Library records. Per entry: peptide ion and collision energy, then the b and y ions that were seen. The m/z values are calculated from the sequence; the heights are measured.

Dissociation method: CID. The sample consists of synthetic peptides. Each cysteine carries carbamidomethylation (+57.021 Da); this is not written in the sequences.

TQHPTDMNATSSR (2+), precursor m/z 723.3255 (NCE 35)
230.114 <15> b2
262.151 <15> y2
349.183 <135> y3
367.172 <255> b3
450.231 <22> y4
521.268 <9> y5
540.243 <113> y10^2
565.273 <36> b5
608.772 <472> y11^2
635.311 <26> y6
636.270 <8> b12^2
672.802 <28> y12^2
680.300 <83> b6
766.351 <84> y7
881.378 <47> y8
982.426 <54> y9
996.420 <20> b9
1079.479 <1000> y10
1097.468 <9> b10
1216.537 <84> y11
1271.532 <52> b12

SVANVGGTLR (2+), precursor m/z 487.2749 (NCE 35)
175.119 <1> y1
301.685 <6> y6^2
443.759 <65> y9^2
446.272 <181> y4
471.256 <275> b5
503.294 <1000> y5
528.278 <29> b6
585.299 <7> b7
602.362 <197> y6
686.347 <12> b8
716.405 <204> y7
787.442 <668> y8
799.431 <14> b9
886.510 <1> y9

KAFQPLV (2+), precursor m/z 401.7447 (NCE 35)
118.086 <62> y1
200.139 <8> b2
231.170 <17> y2
238.137 <3> b4^2
286.663 <346> b5^2
328.223 <564> y3
343.205 <1000> b6^2
347.208 <41> b3
456.282 <41> y4
475.266 <562> b4
572.319 <84> b5
603.350 <16> y5
674.387 <3> y6
685.403 <730> b6

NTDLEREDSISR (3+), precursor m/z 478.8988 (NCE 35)
175.119 <28> y1
188.121 <67> y3^2
216.098 <176> b2
262.151 <112> y2
289.151 <11> y5^2
331.125 <46> b3
353.672 <14> y6^2
365.180 <41> b6^2
375.235 <58> y3
429.701 <104> b7^2
431.723 <105> y7^2
444.209 <75> b4
462.267 <144> y4
487.215 <66> b8^2
496.244 <228> y8^2
530.731 <45> b9^2
552.786 <431> y9^2
573.251 <24> b5
577.294 <61> y5
587.273 <35> b10^2
610.299 <1000> y10^2
630.789 <43> b11^2
660.823 <191> y11^2
706.337 <13> y6
729.353 <21> b6
858.395 <13> b7
973.422 <1> b8
1060.454 <1> b9

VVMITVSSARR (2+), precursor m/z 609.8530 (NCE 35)
175.119 <171> y1
199.144 <217> b2
288.664 <24> y5^2
330.185 <327> b3
331.220 <88> y2
338.198 <39> y6^2
388.722 <200> y7^2
402.257 <130> y3
443.269 <101> b4
445.264 <302> y8^2
489.289 <161> y4
510.785 <816> y9^2
544.316 <213> b5
560.319 <349> y10^2
576.321 <456> y5
643.385 <75> b6
675.390 <199> y6
730.417 <29> b7
776.437 <423> y7
817.449 <76> b8
888.486 <40> b9
889.521 <165> y8
1020.562 <135> y9
1044.587 <1000> b10
1119.630 <8> y10

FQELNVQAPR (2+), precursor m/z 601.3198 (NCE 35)
175.119 <20> y1
272.172 <294> y2
276.134 <408> b2
285.672 <1> y5^2
343.209 <499> y3
399.235 <3> y7^2
405.177 <226> b3
463.756 <8> y8^2
471.267 <518> y4
518.261 <189> b4
527.786 <59> y9^2
570.336 <235> y5
632.304 <73> b5
684.379 <462> y6
731.372 <193> b6
797.463 <422> y7
859.431 <209> b7
926.505 <1000> y8
930.468 <175> b8
1027.521 <9> b9
1054.564 <4> y9

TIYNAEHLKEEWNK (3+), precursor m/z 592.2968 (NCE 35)
215.139 <103> b2
224.121 <1> y3^2
261.156 <6> y2
288.642 <1> y4^2
353.164 <1> y5^2
378.202 <11> b3
415.196 <2> b7^2
417.211 <7> y6^2
447.235 <18> y3
471.738 <1> b8^2
473.753 <12> y7^2
492.245 <6> b4
535.785 <7> b9^2
563.282 <7> b5
576.278 <15> y4
600.306 <4> b10^2
606.804 <17> y9^2
642.323 <44> y10^2
664.828 <18> b11^2
692.325 <3> b6
699.344 <130> y11^2
705.320 <32> y5
757.867 <5> b12^2
780.876 <1000> y12^2
814.889 <9> b13^2
829.384 <8> b7
833.415 <9> y6
837.418 <46> y13^2
942.468 <6> b8
946.499 <5> y7
1070.563 <1> b9
1083.558 <6> y8
1199.605 <1> b10
1212.601 <1> y9
1283.638 <1> y10
1397.681 <1> y11

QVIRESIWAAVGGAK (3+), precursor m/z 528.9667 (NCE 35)
216.134 <10> y5^2
218.150 <10> y2
228.134 <21> b2
249.163 <16> b4^2
251.653 <10> y6^2
275.171 <38> y3
287.171 <33> y7^2
332.193 <117> y4
341.218 <142> b3
357.201 <36> b6^2
380.211 <526> y8^2
431.261 <160> y5
436.753 <537> y9^2
480.269 <42> y10^2
497.319 <213> b4
502.298 <551> y6
506.782 <286> b8^2
542.301 <129> b9^2
573.336 <474> y7
577.819 <127> b10^2
622.841 <97> y12^2
626.362 <20> b5
627.354 <65> b11^2
679.383 <341> y13^2
684.375 <58> b13^2
713.394 <60> b6
719.894 <80> b14^2
728.917 <182> y14^2
759.415 <1000> y8
826.478 <159> b7
872.499 <548> y9
959.531 <8> y10
1012.557 <3> b8
1083.595 <2> b9
1088.573 <2> y11
1154.632 <3> b10
1253.700 <1> b11

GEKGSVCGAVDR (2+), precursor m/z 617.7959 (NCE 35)
175.119 <27> y1
187.071 <6> b2
279.648 <12> b6^2
290.146 <54> y2
315.166 <32> b3
339.155 <4> y6^2
372.188 <89> b4
388.174 <6> b8^2
389.214 <56> y3
432.206 <3> y8^2
459.220 <71> b5
460.251 <56> y4
473.227 <6> b10^2
517.273 <207> y5
524.764 <905> y10^2
558.288 <204> b6
589.285 <53> y11^2
677.304 <433> y6
718.319 <55> b7
775.340 <30> b8
776.372 <220> y7
846.377 <47> b9
863.404 <279> y8
920.425 <1000> y9
945.446 <33> b10
1048.520 <43> y10
1060.473 <228> b11